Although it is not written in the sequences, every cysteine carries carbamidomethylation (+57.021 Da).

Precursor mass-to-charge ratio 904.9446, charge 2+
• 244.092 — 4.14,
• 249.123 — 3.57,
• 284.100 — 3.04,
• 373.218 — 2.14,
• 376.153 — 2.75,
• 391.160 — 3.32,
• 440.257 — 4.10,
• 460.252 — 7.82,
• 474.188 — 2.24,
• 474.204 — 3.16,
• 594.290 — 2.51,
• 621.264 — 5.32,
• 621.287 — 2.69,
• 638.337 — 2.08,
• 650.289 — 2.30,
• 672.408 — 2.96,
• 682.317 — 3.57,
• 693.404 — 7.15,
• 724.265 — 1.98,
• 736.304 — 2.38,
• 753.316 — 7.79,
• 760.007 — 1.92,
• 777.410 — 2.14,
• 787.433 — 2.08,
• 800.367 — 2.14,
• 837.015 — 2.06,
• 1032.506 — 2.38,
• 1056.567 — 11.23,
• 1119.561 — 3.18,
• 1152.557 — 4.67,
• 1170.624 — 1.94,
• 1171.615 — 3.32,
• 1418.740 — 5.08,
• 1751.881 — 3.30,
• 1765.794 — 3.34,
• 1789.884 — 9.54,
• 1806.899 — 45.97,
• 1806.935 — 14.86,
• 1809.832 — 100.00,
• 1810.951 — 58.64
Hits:
1) DQFTFNPATDVISPTR (confident, 99%)
Modifications: none
Monoisotopic mass: 1807.8741 Da
Matched intensity: 17%
Cleavages seen: 8 of 15
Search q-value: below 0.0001
Organism: Caulobacter vibrioides
Measured neutral mass: 1807.875 Da
Assignments: 373.218 (y3) | 460.252 (y4) | 672.408 (y6) | 787.433 (y7) | 1056.567 (y10) | 1170.624 (y11) | 1418.740 (y13) | 244.092 (b2) | 391.160 (b3) | 753.316 (b6) | 474.204 (b4-H2O) | 621.264 (b5-H2O) | 736.304 (b6-NH3)

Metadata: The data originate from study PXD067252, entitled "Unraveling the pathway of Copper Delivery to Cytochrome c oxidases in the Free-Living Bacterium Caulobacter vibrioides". Sampled organism(s): Caulobacter vibrioides NA1000. Recorded for this sample: strain: NA1000; material: whole cells. The protein sample was treated with trypsin for digestion. Analysis was carried out on timsTOF Pro.